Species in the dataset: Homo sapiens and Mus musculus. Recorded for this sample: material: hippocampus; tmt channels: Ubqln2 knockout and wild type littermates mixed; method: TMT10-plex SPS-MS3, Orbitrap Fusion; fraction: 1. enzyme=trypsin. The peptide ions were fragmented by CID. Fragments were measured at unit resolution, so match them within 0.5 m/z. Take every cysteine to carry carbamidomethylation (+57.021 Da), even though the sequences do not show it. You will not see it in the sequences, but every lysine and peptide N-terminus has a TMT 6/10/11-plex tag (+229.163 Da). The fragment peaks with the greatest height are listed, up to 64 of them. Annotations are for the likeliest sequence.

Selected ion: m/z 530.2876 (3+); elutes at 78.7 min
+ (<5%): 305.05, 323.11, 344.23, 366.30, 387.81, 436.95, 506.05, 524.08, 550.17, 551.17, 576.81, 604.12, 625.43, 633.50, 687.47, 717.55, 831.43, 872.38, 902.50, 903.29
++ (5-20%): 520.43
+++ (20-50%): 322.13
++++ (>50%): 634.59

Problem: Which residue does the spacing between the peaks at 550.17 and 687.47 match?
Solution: The spacing comes out at 137.30. That corresponds to histidine (H), residue mass 137.06.

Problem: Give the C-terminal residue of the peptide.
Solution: R, that is, arginine.

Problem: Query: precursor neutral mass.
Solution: 1587.841 Da. Working: subtract the proton mass 1.00728 from the m/z, then multiply by 3.

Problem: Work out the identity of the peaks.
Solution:
322.13,y2
550.17,y4
687.47,y5
344.23,y5^2+
872.38,y8
604.12,b3
831.43,b6
902.50,b7
520.43,b8^2+
576.81,b9^2+
634.59,b10^2+

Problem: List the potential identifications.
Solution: {"TLCLGGAHIDFR": "very high, 99%"}

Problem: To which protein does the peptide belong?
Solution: SH3 and multiple ankyrin repeat domains protein 1 (SHANK1, Q9Y566, Homo sapiens), residues 232 to 243; it is shared, with other genes numbering 1.

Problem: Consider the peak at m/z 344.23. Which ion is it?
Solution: The peak at m/z 344.23 is the ion y5^2+, which here means the last 5 residues (HIDFR), charge 2+.

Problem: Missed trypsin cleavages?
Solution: There are none.